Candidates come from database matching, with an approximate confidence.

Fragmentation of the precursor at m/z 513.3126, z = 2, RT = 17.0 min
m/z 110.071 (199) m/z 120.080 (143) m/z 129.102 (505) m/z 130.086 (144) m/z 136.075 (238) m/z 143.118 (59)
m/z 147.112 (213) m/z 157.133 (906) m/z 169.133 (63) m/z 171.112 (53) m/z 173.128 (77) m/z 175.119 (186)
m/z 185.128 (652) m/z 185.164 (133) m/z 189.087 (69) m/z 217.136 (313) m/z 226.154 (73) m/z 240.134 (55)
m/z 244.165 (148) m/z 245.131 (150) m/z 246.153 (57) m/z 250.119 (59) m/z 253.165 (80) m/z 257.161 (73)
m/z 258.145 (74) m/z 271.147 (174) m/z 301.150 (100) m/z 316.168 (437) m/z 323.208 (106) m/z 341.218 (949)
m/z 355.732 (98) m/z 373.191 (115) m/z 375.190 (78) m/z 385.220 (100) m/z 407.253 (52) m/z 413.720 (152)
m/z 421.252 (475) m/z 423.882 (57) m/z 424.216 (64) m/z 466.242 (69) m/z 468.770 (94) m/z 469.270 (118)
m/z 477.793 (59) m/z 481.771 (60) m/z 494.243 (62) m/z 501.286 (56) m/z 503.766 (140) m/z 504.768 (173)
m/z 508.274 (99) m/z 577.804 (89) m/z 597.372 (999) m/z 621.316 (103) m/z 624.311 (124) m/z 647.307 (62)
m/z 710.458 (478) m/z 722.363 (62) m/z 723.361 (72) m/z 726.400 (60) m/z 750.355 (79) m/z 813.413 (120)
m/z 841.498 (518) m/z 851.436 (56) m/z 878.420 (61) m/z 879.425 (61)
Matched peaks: 129.102 -> y1-H2O; 130.086 -> y1-NH3; 143.118 -> LG-CO internal; 147.112 -> y1; 157.133 -> a2; 171.112 -> LG internal; 185.128 -> b2; 217.136 -> IM-CO internal; 226.154 -> y2-H2O; 244.165 -> y2; 245.131 -> IM internal; 257.161 -> GAK internal; 316.168 -> b3; 323.208 -> y3-H2O; 341.218 -> y3; 355.732 -> y7++; 373.191 -> MLGA internal; 421.252 -> y8++; 477.793 -> y9++; 597.372 -> y6; 710.458 -> y7; 841.498 -> y8
Proposed sequence: AIMLGAKPPK (0.99)
Mods: none | Chemical formula: C47H84N12O11S | Precursor mass error: +0.3 ppm | Backbone bonds with an ion: 7 of 9 | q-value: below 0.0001 | From protein: 40S small subunit processome assembly factor 1 (FSAF1, Q8NDD1) | Location: 196-205 | Protein's organism: Homo sapiens | Residues whose order the peaks leave open: G5-K7

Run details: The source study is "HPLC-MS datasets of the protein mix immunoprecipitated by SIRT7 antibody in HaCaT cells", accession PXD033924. Derived from Homo sapiens. Experimental condition: strain: HaCaT; material: keratinocyte cell lysate; medium: DMEM with 10% fetal bovine serum. The proteins underwent trypsin digestion. Spectra from Orbitrap Fusion, fragmentation method HCD.